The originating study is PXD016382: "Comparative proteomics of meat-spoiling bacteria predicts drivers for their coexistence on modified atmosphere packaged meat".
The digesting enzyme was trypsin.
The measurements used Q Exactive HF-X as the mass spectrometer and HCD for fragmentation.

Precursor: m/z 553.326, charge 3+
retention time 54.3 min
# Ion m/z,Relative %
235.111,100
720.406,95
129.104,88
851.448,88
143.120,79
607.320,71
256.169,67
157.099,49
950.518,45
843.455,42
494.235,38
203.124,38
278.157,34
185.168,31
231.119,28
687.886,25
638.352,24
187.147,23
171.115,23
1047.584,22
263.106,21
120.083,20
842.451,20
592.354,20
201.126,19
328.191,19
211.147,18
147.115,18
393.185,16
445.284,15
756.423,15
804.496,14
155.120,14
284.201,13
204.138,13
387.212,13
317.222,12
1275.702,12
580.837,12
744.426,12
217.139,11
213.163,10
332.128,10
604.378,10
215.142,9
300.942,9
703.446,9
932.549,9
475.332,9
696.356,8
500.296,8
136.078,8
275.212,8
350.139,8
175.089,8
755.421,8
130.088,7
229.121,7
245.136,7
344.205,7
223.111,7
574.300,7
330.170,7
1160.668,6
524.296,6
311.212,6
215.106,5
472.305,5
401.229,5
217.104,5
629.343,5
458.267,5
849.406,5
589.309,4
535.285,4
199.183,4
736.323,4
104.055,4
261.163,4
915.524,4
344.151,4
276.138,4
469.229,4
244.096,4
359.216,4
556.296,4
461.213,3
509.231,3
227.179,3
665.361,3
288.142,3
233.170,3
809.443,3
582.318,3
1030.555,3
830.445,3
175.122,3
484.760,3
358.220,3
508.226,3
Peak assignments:
ion	m/z
y1-H2O+	129.104
y1-NH3+	130.088
a2+	143.120
y1+	147.115
b2+	171.115
y2+	275.212
b3+	284.201
int. IVD	328.191
int. TVE	330.170
int. DID	344.151
y8-NH3++	458.267
y4+	475.332
y9++	524.296
y10++	580.837
y5+	604.378
y11-H2O++	629.343
y11++	638.352
y12++	687.886
y6+	703.446
y13++	744.426
b14++	756.423
y7+	804.496
y8-NH3+	915.524
y8+	932.549
y9-NH3+	1030.555
y9+	1047.584
y10+	1160.668
y11+	1275.702
Suggested sequence: GIIVDIDQTVESIKK
Estimated confidence: very high, 99%
Close rivals: none close
Explained intensity: 28% | Cleavages seen: 12 of 14 | Measured neutral mass: 1656.956 Da
Likely interfering peptide: GVVMILTDMK, 2+, precursor 553.81. Ions: b2+ 157.099, b3+ 256.169, y2+ 278.157, b4+ 387.212, y3+ 393.185, y4+ 494.235, b5+ 500.296, y5+ 607.320, y6+ 720.406, y7+ 851.448, y8+ 950.518